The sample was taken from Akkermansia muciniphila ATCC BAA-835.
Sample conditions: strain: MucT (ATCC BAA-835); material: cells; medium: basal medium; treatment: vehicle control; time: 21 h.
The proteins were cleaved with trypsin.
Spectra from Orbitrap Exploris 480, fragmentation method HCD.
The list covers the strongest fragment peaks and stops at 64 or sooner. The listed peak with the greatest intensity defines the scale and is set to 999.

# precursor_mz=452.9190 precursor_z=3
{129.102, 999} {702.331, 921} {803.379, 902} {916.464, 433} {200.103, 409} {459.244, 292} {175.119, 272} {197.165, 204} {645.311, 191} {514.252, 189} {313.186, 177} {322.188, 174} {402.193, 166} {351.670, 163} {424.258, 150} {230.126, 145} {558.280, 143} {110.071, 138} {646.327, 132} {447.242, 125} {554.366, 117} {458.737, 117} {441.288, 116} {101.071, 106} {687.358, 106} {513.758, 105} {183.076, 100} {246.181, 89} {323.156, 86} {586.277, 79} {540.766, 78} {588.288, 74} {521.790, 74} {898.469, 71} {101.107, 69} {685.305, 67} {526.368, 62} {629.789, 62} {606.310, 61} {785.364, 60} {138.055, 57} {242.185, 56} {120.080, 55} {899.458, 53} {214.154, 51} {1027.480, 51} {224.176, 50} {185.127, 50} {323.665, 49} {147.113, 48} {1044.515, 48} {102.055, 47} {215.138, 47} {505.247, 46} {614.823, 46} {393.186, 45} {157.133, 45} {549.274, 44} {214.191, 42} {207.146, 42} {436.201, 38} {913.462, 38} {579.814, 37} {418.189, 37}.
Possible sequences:
1. KIAQLTGGEHFR, probability 0.70
2. KIAQITGGEHFR, probability 0.30
The I/L forms fit the peaks equally well.
Precursor neutral mass: 1355.735 Da
Peaks accounted for (best match): 175.119 = y1 +R; 322.188 = y2 +F; 459.244 = y3 +H; 230.126 = y3^2; 588.288 = y4 +E; 645.311 = y5 +G; 323.156 = y5^2; 702.331 = y6 +G; 351.670 = y6^2; 803.379 = y7 +T; 402.193 = y7^2; 916.464 = y8 +L; 458.737 = y8^2; 1044.515 = y9 +Q; 558.280 = y10^2 +A; 614.823 = y11^2 +I; 242.185 = b2 +KI; 441.288 = b4 +AQ; 554.366 = b5 +L; 685.305 = y6-NH3; 785.364 = y7-H2O; 393.186 = y7-H2O^2; 513.758 = y9-H2O^2; 514.252 = y9-NH3^2; 549.274 = y10-H2O^2; 606.310 = y11-NH3^2; 224.176 = b2-H2O; 424.258 = b4-NH3; 101.107 = a1; 214.191 = a2; 526.368 = a5; 447.242 = p-NH3^3; 157.133 = int IA-CO; 185.127 = int IA; 200.103 = int AQ; 215.138 = int LT; 313.186 = int IAQ; 101.071 = imm(Q); 102.055 = imm(E); 110.071 = imm(H); 120.080 = imm(F)